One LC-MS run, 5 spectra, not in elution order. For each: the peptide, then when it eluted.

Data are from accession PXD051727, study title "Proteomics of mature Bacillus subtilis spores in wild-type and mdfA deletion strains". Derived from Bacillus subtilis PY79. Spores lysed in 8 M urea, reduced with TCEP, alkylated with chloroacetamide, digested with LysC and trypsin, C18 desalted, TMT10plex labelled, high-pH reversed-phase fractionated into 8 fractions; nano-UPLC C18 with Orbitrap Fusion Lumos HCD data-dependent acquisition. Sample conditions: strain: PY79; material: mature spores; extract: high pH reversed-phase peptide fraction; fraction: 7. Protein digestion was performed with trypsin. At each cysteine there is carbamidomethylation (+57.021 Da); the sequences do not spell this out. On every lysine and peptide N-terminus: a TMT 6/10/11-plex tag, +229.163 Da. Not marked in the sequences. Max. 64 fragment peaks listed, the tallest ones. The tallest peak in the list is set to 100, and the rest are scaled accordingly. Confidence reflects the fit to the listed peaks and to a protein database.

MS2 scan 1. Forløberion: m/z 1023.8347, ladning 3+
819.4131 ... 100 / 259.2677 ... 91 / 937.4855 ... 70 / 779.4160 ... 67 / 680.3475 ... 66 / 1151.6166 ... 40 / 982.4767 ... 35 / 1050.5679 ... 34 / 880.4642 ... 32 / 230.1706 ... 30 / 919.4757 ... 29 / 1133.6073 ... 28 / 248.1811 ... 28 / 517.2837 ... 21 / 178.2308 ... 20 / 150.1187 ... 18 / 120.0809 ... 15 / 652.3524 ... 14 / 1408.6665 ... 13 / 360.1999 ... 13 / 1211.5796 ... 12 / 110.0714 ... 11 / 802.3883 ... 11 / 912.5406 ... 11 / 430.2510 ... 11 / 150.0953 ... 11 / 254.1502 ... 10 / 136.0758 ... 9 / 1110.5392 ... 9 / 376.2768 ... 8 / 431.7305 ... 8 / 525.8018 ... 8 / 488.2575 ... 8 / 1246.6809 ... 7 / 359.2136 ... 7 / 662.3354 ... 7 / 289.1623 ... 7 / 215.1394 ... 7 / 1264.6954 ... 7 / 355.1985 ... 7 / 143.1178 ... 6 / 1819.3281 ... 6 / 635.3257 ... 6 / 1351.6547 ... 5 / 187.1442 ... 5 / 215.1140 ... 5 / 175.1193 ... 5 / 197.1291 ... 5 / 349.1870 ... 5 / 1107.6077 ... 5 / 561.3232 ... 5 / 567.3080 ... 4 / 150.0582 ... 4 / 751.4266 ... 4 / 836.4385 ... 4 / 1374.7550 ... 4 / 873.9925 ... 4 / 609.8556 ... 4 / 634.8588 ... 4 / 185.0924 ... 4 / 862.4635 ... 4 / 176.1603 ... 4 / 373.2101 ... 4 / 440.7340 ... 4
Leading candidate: EASYVTGITLFADGGM[Oxidation]TQYPSFQAGRG
Posterior probability: 99%
Next best: none found
Labelled peaks:
819.4131 ... 100 <y8> / 259.2677 ... 91 <?> / 937.4855 ... 70 <b7> / 779.4160 ... 67 <b5> / 680.3475 ... 66 <b4> / 1151.6166 ... 40 <b9> / 982.4767 ... 35 <y9> / 1050.5679 ... 34 <b8> / 880.4642 ... 32 <b6> / 230.1706 ... 30 <tag ion> / 919.4757 ... 29 <b7-H2O> / 1133.6073 ... 28 <b9-H2O> / 248.1811 ... 28 <?> / 517.2837 ... 21 <b3> / 178.2308 ... 20 <?> / 150.1187 ... 18 <?> / 120.0809 ... 15 <Imm-F> / 652.3524 ... 14 <a4> / 1408.6665 ... 13 <y14-CH4SO> / 360.1999 ... 13 <y4> / 1211.5796 ... 12 <y11> / 110.0714 ... 11 <?> / 802.3883 ... 11 <y8-NH3> / 912.5406 ... 11 <?> / 430.2510 ... 11 <b2> / 150.0953 ... 11 <?> / 254.1502 ... 10 <?> / 136.0758 ... 9 <Imm-Y> / 1110.5392 ... 9 <y10> / 376.2768 ... 8 <?> / 431.7305 ... 8 <?> / 525.8018 ... 8 <?> / 488.2575 ... 8 <y5> / 1246.6809 ... 7 <b10-H2O> / 359.2136 ... 7 <b1> / 662.3354 ... 7 <b4-H2O> / 289.1623 ... 7 <y3> / 215.1394 ... 7 <IT internal> / 1264.6954 ... 7 <b10> / 355.1985 ... 7 <?> / 143.1178 ... 6 <?> / 1819.3281 ... 6 <?> / 635.3257 ... 6 <y6> / 1351.6547 ... 5 <?> / 187.1442 ... 5 <IT-CO internal> / 215.1140 ... 5 <y2-NH3> / 175.1193 ... 5 <?> / 197.1291 ... 5 <IT-H2O internal> / 349.1870 ... 5 <?> / 1107.6077 ... 5 <?> / 561.3232 ... 5 <?> / 567.3080 ... 4 <?> / 150.0582 ... 4 <?> / 751.4266 ... 4 <?> / 836.4385 ... 4 <?> / 1374.7550 ... 4 <?> / 873.9925 ... 4 <?> / 609.8556 ... 4 <?> / 634.8588 ... 4 <?> / 185.0924 ... 4 <PS internal> / 862.4635 ... 4 <?> / 176.1603 ... 4 <?> / 373.2101 ... 4 <TGIT internal> / 440.7340 ... 4 <?>
Retention time: 88.7 min

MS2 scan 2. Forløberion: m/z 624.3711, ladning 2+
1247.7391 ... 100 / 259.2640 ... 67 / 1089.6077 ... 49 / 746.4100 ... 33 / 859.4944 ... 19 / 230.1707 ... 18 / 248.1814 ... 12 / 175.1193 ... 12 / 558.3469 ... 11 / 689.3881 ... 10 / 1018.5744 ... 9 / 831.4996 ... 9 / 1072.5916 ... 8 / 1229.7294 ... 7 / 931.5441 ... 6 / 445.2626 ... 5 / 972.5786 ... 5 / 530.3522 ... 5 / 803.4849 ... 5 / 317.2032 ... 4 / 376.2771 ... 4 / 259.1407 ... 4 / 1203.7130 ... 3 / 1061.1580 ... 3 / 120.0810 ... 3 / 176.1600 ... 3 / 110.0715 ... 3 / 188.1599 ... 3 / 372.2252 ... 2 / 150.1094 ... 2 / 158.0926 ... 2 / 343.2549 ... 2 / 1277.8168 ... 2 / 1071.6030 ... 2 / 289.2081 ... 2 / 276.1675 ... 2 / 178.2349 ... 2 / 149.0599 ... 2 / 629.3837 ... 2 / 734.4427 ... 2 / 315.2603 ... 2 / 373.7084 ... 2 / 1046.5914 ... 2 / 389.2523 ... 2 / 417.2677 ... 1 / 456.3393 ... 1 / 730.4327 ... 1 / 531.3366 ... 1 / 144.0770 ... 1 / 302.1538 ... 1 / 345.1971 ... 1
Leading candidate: SQLMGIITR
Posterior probability: 99%
Next best: none found
Labelled peaks:
1247.7391 ... 100 <precursor> / 259.2640 ... 67 <?> / 1089.6077 ... 49 <?> / 746.4100 ... 33 <b5> / 859.4944 ... 19 <b6> / 230.1707 ... 18 <tag ion> / 248.1814 ... 12 <?> / 175.1193 ... 12 <y1> / 558.3469 ... 11 <b3> / 689.3881 ... 10 <b4> / 1018.5744 ... 9 <?> / 831.4996 ... 9 <a6> / 1072.5916 ... 8 <?> / 1229.7294 ... 7 <?> / 931.5441 ... 6 <y8> / 445.2626 ... 5 <b2> / 972.5786 ... 5 <b7> / 530.3522 ... 5 <a3> / 803.4849 ... 5 <y7> / 317.2032 ... 4 <b1> / 376.2771 ... 4 <?> / 259.1407 ... 4 <y2-NH3> / 1203.7130 ... 3 <?> / 1061.1580 ... 3 <?> / 120.0810 ... 3 <?> / 176.1600 ... 3 <?> / 110.0715 ... 3 <?> / 188.1599 ... 3 <?> / 372.2252 ... 2 <y3-NH3> / 150.1094 ... 2 <?> / 158.0926 ... 2 <y1-NH3> / 343.2549 ... 2 <?> / 1277.8168 ... 2 <?> / 1071.6030 ... 2 <?> / 289.2081 ... 2 <a1> / 276.1675 ... 2 <y2> / 178.2349 ... 2 <?> / 149.0599 ... 2 <?> / 629.3837 ... 2 <?> / 734.4427 ... 2 <?> / 315.2603 ... 2 <?> / 373.7084 ... 2 <?> / 1046.5914 ... 2 <?> / 389.2523 ... 2 <y3> / 417.2677 ... 1 <a2> / 456.3393 ... 1 <?> / 730.4327 ... 1 <?> / 531.3366 ... 1 <?> / 144.0770 ... 1 <?> / 302.1538 ... 1 <LMG internal> / 345.1971 ... 1 <?>
Retention time: 62.7 min

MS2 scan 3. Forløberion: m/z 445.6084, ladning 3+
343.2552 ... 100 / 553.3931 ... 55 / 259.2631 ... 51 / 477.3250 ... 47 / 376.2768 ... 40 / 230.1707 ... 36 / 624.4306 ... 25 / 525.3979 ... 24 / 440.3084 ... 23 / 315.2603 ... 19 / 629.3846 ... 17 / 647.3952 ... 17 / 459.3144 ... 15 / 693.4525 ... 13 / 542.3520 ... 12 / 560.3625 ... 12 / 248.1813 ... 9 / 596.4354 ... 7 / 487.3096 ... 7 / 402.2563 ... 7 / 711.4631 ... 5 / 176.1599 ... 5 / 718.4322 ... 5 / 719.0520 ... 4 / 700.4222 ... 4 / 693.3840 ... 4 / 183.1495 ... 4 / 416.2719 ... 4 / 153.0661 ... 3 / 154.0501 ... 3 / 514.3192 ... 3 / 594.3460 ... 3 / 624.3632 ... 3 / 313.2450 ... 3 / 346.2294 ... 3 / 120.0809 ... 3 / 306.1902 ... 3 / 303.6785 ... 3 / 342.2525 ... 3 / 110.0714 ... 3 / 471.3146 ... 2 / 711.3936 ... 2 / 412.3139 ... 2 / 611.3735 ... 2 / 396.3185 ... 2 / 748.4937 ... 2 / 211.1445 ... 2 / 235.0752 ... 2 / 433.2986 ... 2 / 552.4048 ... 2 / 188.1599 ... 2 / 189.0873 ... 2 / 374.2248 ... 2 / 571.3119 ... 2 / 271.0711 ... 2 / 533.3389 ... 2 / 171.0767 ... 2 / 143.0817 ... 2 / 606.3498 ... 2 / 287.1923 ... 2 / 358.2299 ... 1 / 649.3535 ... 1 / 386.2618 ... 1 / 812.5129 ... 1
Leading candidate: LPIASM[Oxidation]TK
Posterior probability: 99%
Next best: none found
Labelled peaks:
343.2552 ... 100 <b1> / 553.3931 ... 55 <b3> / 259.2631 ... 51 <?> / 477.3250 ... 47 <y2> / 376.2768 ... 40 <y1> / 230.1707 ... 36 <tag ion> / 624.4306 ... 25 <b4> / 525.3979 ... 24 <a3> / 440.3084 ... 23 <b2> / 315.2603 ... 19 <a1> / 629.3846 ... 17 <?> / 647.3952 ... 17 <y4-CH4SO> / 459.3144 ... 15 <y2-H2O> / 693.4525 ... 13 <b5-H2O> / 542.3520 ... 12 <?> / 560.3625 ... 12 <y3-CH4SO> / 248.1813 ... 9 <?> / 596.4354 ... 7 <a4> / 487.3096 ... 7 <?> / 402.2563 ... 7 <?> / 711.4631 ... 5 <b5> / 176.1599 ... 5 <?> / 718.4322 ... 5 <y5-CH4SO> / 719.0520 ... 4 <?> / 700.4222 ... 4 <?> / 693.3840 ... 4 <y4-H2O> / 183.1495 ... 4 <PI-CO internal> / 416.2719 ... 4 <?> / 153.0661 ... 3 <?> / 154.0501 ... 3 <?> / 514.3192 ... 3 <?> / 594.3460 ... 3 <?> / 624.3632 ... 3 <y3> / 313.2450 ... 3 <?> / 346.2294 ... 3 <?> / 120.0809 ... 3 <?> / 306.1902 ... 3 <?> / 303.6785 ... 3 <y3-H2O 2+> / 342.2525 ... 3 <?> / 110.0714 ... 3 <?> / 471.3146 ... 2 <?> / 711.3936 ... 2 <y4> / 412.3139 ... 2 <a2> / 611.3735 ... 2 <?> / 396.3185 ... 2 <?> / 748.4937 ... 2 <?> / 211.1445 ... 2 <PI internal> / 235.0752 ... 2 <SM[Oxidation] internal> / 433.2986 ... 2 <?> / 552.4048 ... 2 <?> / 188.1599 ... 2 <?> / 189.0873 ... 2 <?> / 374.2248 ... 2 <?> / 571.3119 ... 2 <?> / 271.0711 ... 2 <?> / 533.3389 ... 2 <?> / 171.0767 ... 2 <?> / 143.0817 ... 2 <?> / 606.3498 ... 2 <y3-H2O> / 287.1923 ... 2 <?> / 358.2299 ... 1 <?> / 649.3535 ... 1 <?> / 386.2618 ... 1 <?> / 812.5129 ... 1 <?>
Retention time: 50.5 min

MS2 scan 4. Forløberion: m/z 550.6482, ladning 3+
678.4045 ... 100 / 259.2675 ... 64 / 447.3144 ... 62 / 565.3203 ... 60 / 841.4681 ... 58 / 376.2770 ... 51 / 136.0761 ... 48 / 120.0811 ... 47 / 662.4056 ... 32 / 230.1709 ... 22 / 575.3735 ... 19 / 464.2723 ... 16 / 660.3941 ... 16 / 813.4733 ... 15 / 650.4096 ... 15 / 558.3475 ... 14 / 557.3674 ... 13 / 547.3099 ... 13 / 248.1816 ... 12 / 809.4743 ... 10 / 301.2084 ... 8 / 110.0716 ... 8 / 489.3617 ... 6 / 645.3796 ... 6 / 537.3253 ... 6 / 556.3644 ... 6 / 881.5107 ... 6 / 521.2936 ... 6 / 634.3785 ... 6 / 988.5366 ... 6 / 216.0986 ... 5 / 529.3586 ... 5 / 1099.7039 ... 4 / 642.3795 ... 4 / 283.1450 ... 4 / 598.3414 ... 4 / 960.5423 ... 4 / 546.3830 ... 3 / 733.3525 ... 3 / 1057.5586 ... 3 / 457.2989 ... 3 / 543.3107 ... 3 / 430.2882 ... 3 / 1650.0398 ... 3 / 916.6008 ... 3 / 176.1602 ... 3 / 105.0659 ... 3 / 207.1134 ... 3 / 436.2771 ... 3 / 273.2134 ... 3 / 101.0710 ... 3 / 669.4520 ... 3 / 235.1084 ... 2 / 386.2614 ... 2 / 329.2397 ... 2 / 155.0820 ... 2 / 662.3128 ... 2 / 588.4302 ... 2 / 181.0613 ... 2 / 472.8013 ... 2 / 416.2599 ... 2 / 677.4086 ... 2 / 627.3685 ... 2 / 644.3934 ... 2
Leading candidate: AYTLYFSQAK
Posterior probability: 99%
Next best: none found
Labelled peaks:
678.4045 ... 100 <b4> / 259.2675 ... 64 <?> / 447.3144 ... 62 <y2> / 565.3203 ... 60 <b3> / 841.4681 ... 58 <b5> / 376.2770 ... 51 <y1> / 136.0761 ... 48 <Imm-Y> / 120.0811 ... 47 <Imm-F> / 662.4056 ... 32 <y4> / 230.1709 ... 22 <tag ion> / 575.3735 ... 19 <y3> / 464.2723 ... 16 <b2> / 660.3941 ... 16 <b4-H2O> / 813.4733 ... 15 <a5> / 650.4096 ... 15 <a4> / 558.3475 ... 14 <y3-NH3> / 557.3674 ... 13 <?> / 547.3099 ... 13 <b3-H2O> / 248.1816 ... 12 <?> / 809.4743 ... 10 <y5> / 301.2084 ... 8 <b1> / 110.0716 ... 8 <?> / 489.3617 ... 6 <?> / 645.3796 ... 6 <y4-NH3> / 537.3253 ... 6 <a3> / 556.3644 ... 6 <?> / 881.5107 ... 6 <?> / 521.2936 ... 6 <?> / 634.3785 ... 6 <?> / 988.5366 ... 6 <b6> / 216.0986 ... 5 <SQ internal> / 529.3586 ... 5 <?> / 1099.7039 ... 4 <?> / 642.3795 ... 4 <?> / 283.1450 ... 4 <?> / 598.3414 ... 4 <?> / 960.5423 ... 4 <a6> / 546.3830 ... 3 <?> / 733.3525 ... 3 <?> / 1057.5586 ... 3 <b7-H2O> / 457.2989 ... 3 <?> / 543.3107 ... 3 <y7 2+> / 430.2882 ... 3 <y2-NH3> / 1650.0398 ... 3 <?> / 916.6008 ... 3 <?> / 176.1602 ... 3 <?> / 105.0659 ... 3 <?> / 207.1134 ... 3 <FS-CO internal> / 436.2771 ... 3 <a2> / 273.2134 ... 3 <a1> / 101.0710 ... 3 <Imm-Q> / 669.4520 ... 3 <?> / 235.1084 ... 2 <FS internal> / 386.2614 ... 2 <?> / 329.2397 ... 2 <?> / 155.0820 ... 2 <?> / 662.3128 ... 2 <?> / 588.4302 ... 2 <?> / 181.0613 ... 2 <?> / 472.8013 ... 2 <?> / 416.2599 ... 2 <?> / 677.4086 ... 2 <?> / 627.3685 ... 2 <?> / 644.3934 ... 2 <y4-H2O>
Retention time: 67.0 min

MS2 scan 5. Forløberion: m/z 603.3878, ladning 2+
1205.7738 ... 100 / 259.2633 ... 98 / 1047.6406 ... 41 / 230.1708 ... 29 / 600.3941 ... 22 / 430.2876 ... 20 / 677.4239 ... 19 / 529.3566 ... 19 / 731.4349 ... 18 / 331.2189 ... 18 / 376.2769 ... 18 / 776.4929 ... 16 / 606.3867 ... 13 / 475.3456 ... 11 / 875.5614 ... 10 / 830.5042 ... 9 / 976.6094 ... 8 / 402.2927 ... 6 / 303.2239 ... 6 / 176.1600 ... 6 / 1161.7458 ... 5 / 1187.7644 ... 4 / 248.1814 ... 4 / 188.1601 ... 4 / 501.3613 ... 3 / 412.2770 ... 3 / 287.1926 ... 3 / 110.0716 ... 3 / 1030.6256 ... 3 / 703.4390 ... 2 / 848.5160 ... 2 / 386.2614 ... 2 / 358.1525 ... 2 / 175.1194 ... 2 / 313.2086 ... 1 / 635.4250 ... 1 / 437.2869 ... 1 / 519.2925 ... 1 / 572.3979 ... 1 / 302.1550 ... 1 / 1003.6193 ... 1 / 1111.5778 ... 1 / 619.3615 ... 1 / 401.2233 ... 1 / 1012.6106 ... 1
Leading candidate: TVVAMVK
Posterior probability: 99%
Next best: none found
Labelled peaks:
1205.7738 ... 100 <precursor> / 259.2633 ... 98 <?> / 1047.6406 ... 41 <?> / 230.1708 ... 29 <tag ion> / 600.3941 ... 22 <b4> / 430.2876 ... 20 <b2> / 677.4239 ... 19 <y4> / 529.3566 ... 19 <b3> / 731.4349 ... 18 <b5> / 331.2189 ... 18 <b1> / 376.2769 ... 18 <y1> / 776.4929 ... 16 <y5> / 606.3867 ... 13 <y3> / 475.3456 ... 11 <y2> / 875.5614 ... 10 <y6> / 830.5042 ... 9 <b6> / 976.6094 ... 8 <?> / 402.2927 ... 6 <a2> / 303.2239 ... 6 <a1> / 176.1600 ... 6 <?> / 1161.7458 ... 5 <?> / 1187.7644 ... 4 <?> / 248.1814 ... 4 <?> / 188.1601 ... 4 <?> / 501.3613 ... 3 <a3> / 412.2770 ... 3 <b2-H2O> / 287.1926 ... 3 <?> / 110.0716 ... 3 <?> / 1030.6256 ... 3 <?> / 703.4390 ... 2 <a5> / 848.5160 ... 2 <?> / 386.2614 ... 2 <?> / 358.1525 ... 2 <?> / 175.1194 ... 2 <?> / 313.2086 ... 1 <?> / 635.4250 ... 1 <?> / 437.2869 ... 1 <?> / 519.2925 ... 1 <?> / 572.3979 ... 1 <a4> / 302.1550 ... 1 <VAM internal> / 1003.6193 ... 1 <?> / 1111.5778 ... 1 <?> / 619.3615 ... 1 <?> / 401.2233 ... 1 <VVAM internal> / 1012.6106 ... 1 <?>
Retention time: 52.1 min